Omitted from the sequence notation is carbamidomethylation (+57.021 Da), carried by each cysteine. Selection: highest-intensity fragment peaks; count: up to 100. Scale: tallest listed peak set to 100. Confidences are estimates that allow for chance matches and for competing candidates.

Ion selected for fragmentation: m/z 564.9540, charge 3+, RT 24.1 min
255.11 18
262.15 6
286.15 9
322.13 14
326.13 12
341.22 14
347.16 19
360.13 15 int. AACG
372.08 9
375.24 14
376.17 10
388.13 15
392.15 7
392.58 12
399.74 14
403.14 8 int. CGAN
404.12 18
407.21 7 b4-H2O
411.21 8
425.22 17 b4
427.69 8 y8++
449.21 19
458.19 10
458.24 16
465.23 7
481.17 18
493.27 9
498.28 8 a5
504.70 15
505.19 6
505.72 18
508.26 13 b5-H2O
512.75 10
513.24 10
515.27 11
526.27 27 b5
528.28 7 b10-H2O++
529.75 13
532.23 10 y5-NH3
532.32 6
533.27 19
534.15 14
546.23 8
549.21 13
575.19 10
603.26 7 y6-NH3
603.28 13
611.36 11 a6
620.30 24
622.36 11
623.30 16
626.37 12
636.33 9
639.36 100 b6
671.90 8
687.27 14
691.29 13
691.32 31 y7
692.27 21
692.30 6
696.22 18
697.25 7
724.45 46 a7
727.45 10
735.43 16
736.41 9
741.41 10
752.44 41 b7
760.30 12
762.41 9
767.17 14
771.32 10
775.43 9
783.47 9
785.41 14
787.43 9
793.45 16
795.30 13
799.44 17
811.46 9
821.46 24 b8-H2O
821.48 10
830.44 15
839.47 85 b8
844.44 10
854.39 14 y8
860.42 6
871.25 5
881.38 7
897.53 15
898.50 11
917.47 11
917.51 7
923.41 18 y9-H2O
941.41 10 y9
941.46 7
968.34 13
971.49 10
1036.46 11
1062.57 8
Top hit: RPNGTLISYAACGANK
Confidence: 90%
Alternative assignments: none
PTMs: only the fixed ones
Intensity explained: 35%
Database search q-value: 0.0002
Protein match: DUF2147 domain-containing protein (BruAb1_0646, Q57EB3)
Protein positions: 31-46
Measured neutral mass: 1691.840 Da
Stretches of unproven order: R1-G4, A10-K16

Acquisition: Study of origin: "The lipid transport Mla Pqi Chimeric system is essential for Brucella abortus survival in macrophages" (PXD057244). Organism(s): Brucella abortus. Protease for the digest: trypsin. The peptides were measured on timsTOF Pro.